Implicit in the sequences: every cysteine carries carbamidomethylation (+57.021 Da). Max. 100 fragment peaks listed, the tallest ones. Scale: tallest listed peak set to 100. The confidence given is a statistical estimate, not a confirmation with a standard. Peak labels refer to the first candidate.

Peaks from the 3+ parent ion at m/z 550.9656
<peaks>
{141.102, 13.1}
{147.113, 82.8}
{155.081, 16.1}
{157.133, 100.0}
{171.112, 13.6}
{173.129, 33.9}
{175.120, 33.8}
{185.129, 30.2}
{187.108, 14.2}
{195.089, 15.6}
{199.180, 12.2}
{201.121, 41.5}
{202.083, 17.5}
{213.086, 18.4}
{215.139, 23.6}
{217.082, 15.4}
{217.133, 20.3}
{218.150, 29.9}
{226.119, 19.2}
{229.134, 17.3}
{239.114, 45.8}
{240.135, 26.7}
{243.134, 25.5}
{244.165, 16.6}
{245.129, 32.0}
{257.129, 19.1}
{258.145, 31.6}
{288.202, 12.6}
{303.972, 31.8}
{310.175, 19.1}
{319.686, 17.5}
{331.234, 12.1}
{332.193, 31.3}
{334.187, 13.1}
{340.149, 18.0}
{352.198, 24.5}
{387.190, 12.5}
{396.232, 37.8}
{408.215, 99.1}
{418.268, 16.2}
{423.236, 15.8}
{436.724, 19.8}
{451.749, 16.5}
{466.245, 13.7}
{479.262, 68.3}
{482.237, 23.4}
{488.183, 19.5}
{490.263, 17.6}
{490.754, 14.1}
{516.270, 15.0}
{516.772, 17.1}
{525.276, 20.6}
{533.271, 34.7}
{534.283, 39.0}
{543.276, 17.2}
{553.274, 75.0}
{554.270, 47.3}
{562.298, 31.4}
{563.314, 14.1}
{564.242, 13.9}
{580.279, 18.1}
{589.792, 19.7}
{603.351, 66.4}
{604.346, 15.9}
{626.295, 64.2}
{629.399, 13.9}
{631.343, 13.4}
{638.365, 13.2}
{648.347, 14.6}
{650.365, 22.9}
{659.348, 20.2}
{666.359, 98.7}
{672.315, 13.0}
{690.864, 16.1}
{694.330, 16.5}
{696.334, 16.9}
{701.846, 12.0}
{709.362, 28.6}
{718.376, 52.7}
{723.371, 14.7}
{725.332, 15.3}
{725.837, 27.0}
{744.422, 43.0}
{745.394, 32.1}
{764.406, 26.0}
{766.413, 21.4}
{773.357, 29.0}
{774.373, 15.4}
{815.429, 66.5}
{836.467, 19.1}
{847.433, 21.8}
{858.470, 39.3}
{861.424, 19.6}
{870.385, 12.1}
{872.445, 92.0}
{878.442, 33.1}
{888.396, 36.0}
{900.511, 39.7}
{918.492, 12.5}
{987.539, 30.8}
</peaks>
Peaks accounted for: y1 at 147.113; y2 at 218.150; y3 at 331.234; y4 at 418.268; y6 at 603.351; y7 at 718.376; y8 at 815.429; y8++ at 408.215; y9 at 872.445; y9++ at 436.724; b5 at 482.237; b6 at 553.274; b7 at 666.359; b9 at 836.467; y2-NH3 at 201.121; b7-H2O at 648.347; a6 at 525.276; a7 at 638.365
Peptide matches:
* STHGVALLGPDNASIAK (prob. 99%)
PTMs: none
Chemical formula: C71H119N21O24
Share of listed intensity explained: 30%
Bond coverage: 11 of 16
Taxon: Bos taurus
Further peaks fit a co-eluting peptide: LSGVDANIAIK/2 at m/z 550.82, with b3 at 258.145; b6 at 543.276; y6 at 629.399; y7 at 744.422; y9 at 900.511

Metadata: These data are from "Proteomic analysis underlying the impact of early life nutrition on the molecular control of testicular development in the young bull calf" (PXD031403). Species of origin: Bos taurus. Recorded for this sample: material: testes parenchyma. Enzymatic digestion was performed using trypsin. The spectra come from Q Exactive, and fragmentation was by HCD.